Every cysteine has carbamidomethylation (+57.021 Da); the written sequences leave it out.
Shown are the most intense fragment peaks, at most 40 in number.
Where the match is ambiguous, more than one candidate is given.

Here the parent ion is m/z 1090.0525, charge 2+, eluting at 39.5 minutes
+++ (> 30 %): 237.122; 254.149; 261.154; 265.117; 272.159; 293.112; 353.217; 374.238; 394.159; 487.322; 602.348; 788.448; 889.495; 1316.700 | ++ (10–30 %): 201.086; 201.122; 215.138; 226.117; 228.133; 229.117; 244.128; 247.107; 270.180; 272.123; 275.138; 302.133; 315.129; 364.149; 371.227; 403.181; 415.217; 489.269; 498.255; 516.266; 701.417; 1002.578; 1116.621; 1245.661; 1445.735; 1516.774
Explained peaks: y2 +NK = 261.154, y3 +I = 374.238, y4 +I = 487.322, y5 +D = 602.348, y6 +V = 701.417, y7 +S = 788.448, y8 +T = 889.495, y9 +I = 1002.578, y10 +N = 1116.621, y11 +E = 1245.661, y12 +A = 1316.700, y13 +E = 1445.735, y14 +A = 1516.774, b3 +VGI = 270.180, b4 +T = 371.227, y2-NH3 = 244.128, b4-H2O = 353.217, int. EA = 201.086, int. DI-CO = 201.122, int. IT = 215.138, int. NI = 228.133, int. DI = 229.117, int. TY-CO = 237.122, int. TY-H2O = 247.107, int. GIT-H2O = 254.149, int. TY = 265.117, int. AEA = 272.123, int. GIT = 272.159, int. YE = 293.112, int. SVD = 302.133, int. AEN = 315.129, int. YEA = 364.149, int. TYE = 394.159, int. TSVD = 403.181, int. SVDI = 415.217
Proposed sequence: VGITYEAEAENITSVDIINK
Confidence: 99%
Matched intensity: 92%
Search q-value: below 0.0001
From protein: ATPase associated with various cellular activities, AAA_3 (Fjoh_0715, A5FM23)

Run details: This one is from Flavobacterium johnsoniae UW101. Protease used: trypsin. The instrument was Orbitrap Fusion Lumos.